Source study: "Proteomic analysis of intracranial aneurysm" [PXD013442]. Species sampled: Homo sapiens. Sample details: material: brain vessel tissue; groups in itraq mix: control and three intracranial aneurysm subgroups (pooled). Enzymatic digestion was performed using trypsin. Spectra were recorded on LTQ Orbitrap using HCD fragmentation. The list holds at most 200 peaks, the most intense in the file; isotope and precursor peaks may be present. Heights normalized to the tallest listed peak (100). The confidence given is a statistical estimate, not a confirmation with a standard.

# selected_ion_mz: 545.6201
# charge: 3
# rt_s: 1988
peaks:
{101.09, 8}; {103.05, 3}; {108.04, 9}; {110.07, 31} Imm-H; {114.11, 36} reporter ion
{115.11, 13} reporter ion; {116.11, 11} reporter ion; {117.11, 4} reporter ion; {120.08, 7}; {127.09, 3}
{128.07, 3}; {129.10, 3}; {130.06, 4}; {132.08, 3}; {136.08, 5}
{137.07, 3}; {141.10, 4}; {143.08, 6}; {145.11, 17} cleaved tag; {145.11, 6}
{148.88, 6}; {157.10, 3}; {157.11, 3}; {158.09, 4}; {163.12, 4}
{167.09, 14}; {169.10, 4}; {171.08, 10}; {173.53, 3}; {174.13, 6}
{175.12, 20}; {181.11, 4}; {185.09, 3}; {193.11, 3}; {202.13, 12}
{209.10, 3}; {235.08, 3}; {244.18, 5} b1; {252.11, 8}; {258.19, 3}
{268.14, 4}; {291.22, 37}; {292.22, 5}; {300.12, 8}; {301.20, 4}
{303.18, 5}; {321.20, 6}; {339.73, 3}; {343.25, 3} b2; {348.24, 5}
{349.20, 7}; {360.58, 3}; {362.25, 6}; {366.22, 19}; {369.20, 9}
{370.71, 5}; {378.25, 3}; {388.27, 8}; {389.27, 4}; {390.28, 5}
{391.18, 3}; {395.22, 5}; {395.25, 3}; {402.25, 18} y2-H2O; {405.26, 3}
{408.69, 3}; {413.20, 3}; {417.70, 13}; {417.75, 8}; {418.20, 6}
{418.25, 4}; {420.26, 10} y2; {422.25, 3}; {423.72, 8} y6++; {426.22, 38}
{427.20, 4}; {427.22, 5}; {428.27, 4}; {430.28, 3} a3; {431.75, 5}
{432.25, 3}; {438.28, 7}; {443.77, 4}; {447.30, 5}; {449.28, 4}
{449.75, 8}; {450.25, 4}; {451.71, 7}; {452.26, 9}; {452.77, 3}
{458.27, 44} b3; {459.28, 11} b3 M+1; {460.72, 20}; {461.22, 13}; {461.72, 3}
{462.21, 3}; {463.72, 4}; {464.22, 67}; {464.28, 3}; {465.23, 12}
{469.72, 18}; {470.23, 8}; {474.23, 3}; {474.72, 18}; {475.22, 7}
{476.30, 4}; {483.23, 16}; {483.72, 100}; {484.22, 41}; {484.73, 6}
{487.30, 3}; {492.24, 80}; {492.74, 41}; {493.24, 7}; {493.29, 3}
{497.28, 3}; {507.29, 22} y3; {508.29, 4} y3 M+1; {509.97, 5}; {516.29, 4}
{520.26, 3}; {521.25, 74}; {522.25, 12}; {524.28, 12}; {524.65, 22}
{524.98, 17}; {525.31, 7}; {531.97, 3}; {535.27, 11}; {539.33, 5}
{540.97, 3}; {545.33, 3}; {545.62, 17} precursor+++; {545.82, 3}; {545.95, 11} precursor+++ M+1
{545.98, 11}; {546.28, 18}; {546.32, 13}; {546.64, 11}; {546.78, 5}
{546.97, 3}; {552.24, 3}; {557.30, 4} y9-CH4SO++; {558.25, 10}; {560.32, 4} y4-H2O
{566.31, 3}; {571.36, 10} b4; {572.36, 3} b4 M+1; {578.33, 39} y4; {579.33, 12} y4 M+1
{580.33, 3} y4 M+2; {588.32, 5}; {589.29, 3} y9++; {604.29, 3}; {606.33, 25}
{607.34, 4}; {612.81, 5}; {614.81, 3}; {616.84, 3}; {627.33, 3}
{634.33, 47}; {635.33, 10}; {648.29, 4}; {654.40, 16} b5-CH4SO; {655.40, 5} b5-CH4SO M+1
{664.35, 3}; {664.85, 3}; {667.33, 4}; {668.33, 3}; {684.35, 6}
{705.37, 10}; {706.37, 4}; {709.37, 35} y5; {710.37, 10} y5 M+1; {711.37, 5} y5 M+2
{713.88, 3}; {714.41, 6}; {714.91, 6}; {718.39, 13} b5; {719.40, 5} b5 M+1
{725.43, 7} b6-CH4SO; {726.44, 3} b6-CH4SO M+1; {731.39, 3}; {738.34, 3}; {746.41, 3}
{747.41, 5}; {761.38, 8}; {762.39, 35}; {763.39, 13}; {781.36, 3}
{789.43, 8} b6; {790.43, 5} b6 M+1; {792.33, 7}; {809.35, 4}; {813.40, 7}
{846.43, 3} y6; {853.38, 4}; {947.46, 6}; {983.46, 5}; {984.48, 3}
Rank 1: (itraq4)-VVDLM(ox)AHMASK(itraq4)E [0.99]
Mods: an iTRAQ 4-plex tag on the N-terminus, oxidation on M5 and an iTRAQ 4-plex tag on K11
Monoisotopic mass: 1633.8411 Da
Mass error: -1.6 ppm
Bond coverage: 10 of 11
Protein match: Glyceraldehyde-3-phosphate dehydrogenase (GAPDH, P04406)
Species: Homo sapiens
Residues whose order the peaks leave open: K11-E12